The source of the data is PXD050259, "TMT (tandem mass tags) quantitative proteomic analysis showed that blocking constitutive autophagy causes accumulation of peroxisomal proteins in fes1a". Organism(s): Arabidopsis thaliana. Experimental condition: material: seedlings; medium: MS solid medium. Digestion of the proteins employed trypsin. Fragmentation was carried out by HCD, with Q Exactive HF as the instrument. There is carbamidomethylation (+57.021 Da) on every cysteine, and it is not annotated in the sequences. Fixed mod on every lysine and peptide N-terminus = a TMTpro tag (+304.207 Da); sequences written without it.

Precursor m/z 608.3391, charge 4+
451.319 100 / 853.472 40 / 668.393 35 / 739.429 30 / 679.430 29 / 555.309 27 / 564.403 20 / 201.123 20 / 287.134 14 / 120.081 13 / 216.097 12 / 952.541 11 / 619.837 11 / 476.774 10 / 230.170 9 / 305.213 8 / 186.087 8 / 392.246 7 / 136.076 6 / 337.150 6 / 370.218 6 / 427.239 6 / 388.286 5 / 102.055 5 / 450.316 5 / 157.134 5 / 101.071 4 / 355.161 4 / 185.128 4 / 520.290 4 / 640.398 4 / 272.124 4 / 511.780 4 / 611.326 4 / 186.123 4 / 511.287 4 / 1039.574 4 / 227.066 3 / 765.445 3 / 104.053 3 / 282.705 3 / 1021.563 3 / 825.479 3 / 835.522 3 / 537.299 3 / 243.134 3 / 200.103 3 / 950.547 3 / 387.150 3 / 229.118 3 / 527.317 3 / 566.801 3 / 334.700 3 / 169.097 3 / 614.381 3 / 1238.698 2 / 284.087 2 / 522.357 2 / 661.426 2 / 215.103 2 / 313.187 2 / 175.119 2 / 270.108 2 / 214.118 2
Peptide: SYLANVSQAIEDGVDIK (0.99)
Mods: only the fixed ones; Formula: C95[13C]14H178N22[15N]4O35; Calculated mass: 2429.3299 Da; Error: -1.1 ppm; Matched intensity: 78%; Bond coverage: 12 of 16; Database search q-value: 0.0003
Fragment ions: 101.07 = Q immonium, 102.06 = E immonium, 136.08 = Y immonium, 157.13 = int(LA-CO), 185.13 = int(LA), 186.09 = int(AN), 186.12 = int(NV-CO), 200.10 = int(QA), 201.12 = int(DI-CO), 214.12 = int(NV), 215.10 = int(VD), 216.10 = int(SQ), 229.12 = int(DI), 243.13 = int(IE), 272.12 = int(DGV), 282.71 = y2^2, 287.13 = int(SQA), 305.21 = intact tag, 313.19 = int(QAI), 387.15 = int(DGVD), 392.25 = b1, 451.32 = y1, 527.32 = a2, 537.30 = b2-H2O, 555.31 = b2, 564.40 = y2, 640.40 = a3, 661.43 = y3-H2O, 668.39 = b3, 679.43 = y3, 739.43 = b4, 825.48 = a5, 835.52 = y5, 853.47 = b5, 950.55 = y6, 952.54 = b6, 1021.56 = b7-H2O, 1039.57 = b7